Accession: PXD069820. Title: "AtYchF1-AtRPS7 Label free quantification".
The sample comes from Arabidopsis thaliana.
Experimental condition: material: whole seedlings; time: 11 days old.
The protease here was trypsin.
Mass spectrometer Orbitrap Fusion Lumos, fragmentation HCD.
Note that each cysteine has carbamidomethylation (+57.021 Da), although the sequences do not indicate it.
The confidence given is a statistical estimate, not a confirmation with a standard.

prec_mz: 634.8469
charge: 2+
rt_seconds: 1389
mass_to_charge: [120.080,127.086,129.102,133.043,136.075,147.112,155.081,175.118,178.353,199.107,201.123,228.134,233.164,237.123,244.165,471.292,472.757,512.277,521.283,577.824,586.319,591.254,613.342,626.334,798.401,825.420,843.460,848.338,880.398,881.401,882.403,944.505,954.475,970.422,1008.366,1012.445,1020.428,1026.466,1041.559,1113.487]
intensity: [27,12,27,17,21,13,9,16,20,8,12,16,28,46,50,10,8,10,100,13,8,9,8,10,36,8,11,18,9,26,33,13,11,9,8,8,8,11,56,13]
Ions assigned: [(147.112, "y1"), (244.165, "y2"), (471.292, "y4"), (586.319, "y5"), (843.460, "y7"), (944.505, "y8"), (472.757, "y8^2"), (1041.559, "y9"), (521.283, "y9^2"), (577.824, "y10^2"), (228.134, "b2"), (798.401, "b7"), (129.102, "y1-18"), (512.277, "y9-18^2"), (626.334, "p-17^2"), (199.107, "internal PT")]
Top hit: [Carbamyl]-ALPTEKDVQPK (high, 90%)
Modifications: carbamylation on the N-terminus
Calculated monoisotopic mass: 1267.6772 Da
Explained intensity: 50%
Bonds covered: 8 of 10
Measured neutral mass: 1267.679 Da
Order taken from the database: E5-K6, V8-Q9